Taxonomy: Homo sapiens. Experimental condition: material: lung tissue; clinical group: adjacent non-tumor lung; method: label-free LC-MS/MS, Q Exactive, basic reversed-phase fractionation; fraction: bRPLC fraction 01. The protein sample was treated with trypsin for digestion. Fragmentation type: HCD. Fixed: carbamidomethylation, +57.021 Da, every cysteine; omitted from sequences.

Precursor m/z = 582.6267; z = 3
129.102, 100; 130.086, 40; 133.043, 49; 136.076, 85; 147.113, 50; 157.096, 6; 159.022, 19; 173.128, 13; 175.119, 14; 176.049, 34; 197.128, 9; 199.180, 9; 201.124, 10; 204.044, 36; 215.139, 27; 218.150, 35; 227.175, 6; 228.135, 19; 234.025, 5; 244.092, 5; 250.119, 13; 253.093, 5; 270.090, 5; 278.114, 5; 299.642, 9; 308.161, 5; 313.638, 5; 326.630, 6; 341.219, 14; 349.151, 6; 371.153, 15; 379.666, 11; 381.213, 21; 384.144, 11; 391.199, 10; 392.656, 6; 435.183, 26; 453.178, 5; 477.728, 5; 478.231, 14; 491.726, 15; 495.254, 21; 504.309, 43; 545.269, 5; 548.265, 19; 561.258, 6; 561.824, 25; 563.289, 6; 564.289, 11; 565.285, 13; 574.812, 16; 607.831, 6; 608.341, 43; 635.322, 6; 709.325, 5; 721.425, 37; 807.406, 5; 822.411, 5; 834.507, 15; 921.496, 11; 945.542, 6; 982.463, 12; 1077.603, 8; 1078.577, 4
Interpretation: (+43.01)-CKAEHDQLLLNYAK (confidence 99%)
Mods: carbamylation on the N-terminus
Formula: C75H120N22O24S
Theoretical neutral mass: 1744.8567 Da
Precursor error: +0.9 ppm
Bond coverage: 11 of 13
Protein match: Lamin-B1 (LMNB1, P20700)
Species: Homo sapiens
Order taken from the database: K2-E4
Fragment annotation:
y1-H2O+	129.102
y1-NH3+	130.086
C(cam) immonium	133.043
Y immonium	136.076
y1+	147.113
a1+	176.049
LL-CO internal	199.180
y2-NH3+	201.124
b1+	204.044
y2+	218.150
LL internal	227.175
LN internal	228.135
DQ internal	244.092
NY-CO internal	250.119
HD internal	253.093
NY internal	278.114
b5-NH3++	326.630
LLN internal	341.219
NYA internal	349.151
y3+	381.213
b6-NH3++	384.144
LNY internal	391.199
b6++	392.656
y4-NH3+	478.231
y4+	495.254
b9-NH3++	561.258
y10++	607.831
y5+	608.341
y6+	721.425
y7+	834.507
y8-NH3+	945.542
y9+	1077.603